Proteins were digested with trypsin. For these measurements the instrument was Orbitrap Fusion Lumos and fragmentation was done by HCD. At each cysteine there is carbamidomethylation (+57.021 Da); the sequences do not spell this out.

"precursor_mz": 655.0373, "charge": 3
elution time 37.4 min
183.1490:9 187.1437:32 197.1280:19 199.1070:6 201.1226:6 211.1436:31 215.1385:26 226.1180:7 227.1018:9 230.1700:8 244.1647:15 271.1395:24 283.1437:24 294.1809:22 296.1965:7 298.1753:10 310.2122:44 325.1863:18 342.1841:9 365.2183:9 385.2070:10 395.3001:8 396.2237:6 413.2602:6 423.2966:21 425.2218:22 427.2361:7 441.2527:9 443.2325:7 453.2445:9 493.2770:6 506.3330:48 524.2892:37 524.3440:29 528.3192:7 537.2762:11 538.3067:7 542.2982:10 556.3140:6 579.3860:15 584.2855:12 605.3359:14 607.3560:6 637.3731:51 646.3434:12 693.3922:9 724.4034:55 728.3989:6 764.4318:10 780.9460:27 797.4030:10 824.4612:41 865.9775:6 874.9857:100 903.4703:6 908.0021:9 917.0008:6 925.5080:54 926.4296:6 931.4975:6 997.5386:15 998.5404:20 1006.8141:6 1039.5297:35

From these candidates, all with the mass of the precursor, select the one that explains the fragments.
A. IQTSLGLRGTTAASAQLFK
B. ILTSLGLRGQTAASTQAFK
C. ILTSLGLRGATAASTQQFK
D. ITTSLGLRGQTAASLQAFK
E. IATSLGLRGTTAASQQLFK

ITTSLGLRGQTAASLQAFK, choice D. b and y ions matched: 4 for A, 4 for B, 2 for C, 11 for D and 3 for E.

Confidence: high
Peak labels: y2 = 294.1809; y3 = 365.2183; y4 = 493.2770; y6 = 693.3922; y7 = 764.4318; y14(2+) = 724.4034; y15(2+) = 780.9460; y16(2+) = 824.4612; y17(2+) = 874.9857; y18(2+) = 925.5080; b2 = 215.1385; y17-18(2+) = 865.9775; y18-17(2+) = 917.0008; b2-18 = 197.1280; b3-18 = 298.1753; b4-18 = 385.2070; b11-17(2+) = 556.3140; a2 = 187.1437; internal-RGQT = 443.2325